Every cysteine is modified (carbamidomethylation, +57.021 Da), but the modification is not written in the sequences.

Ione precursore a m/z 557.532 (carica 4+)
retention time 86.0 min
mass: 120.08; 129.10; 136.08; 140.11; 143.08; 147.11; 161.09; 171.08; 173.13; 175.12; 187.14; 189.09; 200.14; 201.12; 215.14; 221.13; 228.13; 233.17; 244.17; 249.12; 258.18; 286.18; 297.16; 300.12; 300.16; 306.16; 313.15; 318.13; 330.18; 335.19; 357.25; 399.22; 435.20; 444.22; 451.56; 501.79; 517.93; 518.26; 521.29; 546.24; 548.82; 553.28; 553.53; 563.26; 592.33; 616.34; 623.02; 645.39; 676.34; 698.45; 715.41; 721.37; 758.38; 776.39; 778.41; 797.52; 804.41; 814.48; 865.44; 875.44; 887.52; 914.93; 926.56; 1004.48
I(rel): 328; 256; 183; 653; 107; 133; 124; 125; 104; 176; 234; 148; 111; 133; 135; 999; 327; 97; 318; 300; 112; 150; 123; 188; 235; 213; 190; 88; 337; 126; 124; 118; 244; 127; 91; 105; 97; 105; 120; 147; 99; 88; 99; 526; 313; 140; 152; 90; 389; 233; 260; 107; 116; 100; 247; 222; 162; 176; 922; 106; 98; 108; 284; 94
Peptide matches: {"K[+56.0262]TLEEEAKTHEAQIQEMR": "moderate, 80%", "[+56.0262]-KTLEEEAKTHEAQIQEMR": "very weak, 5%"}
Protein: Myosin-9 (MYH9, P35579)
Residues: 1174-1191
Precursor neutral mass: 2226.099 Da
Interpreted peaks, assuming the first:
y4	563.26
y5	676.34
y3	435.20
y2	306.16
y1	175.12
y6	804.41
b2	286.18
y4-NH3	546.24
a2	258.18
y15++	914.93
y12++	721.37
y7	875.44
b13+++ isotope	518.26
b13++	776.39
precursor-NH3++++ isotope	553.53
b13+++	517.93
y8	1004.48
b11+++	451.56
precursor-NH3++++	553.28

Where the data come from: Species in the dataset: Escherichia coli and Homo sapiens. The sample: strain: A549; material: cells; treatment: no fixation; dose: 1 mM labeling reagent; time: 30 min labeling; medium: Ham's F-12K with 10% FBS. The protease used was trypsin. Tandem mass spectra were obtained on Orbitrap Eclipse by means of HCD fragmentation.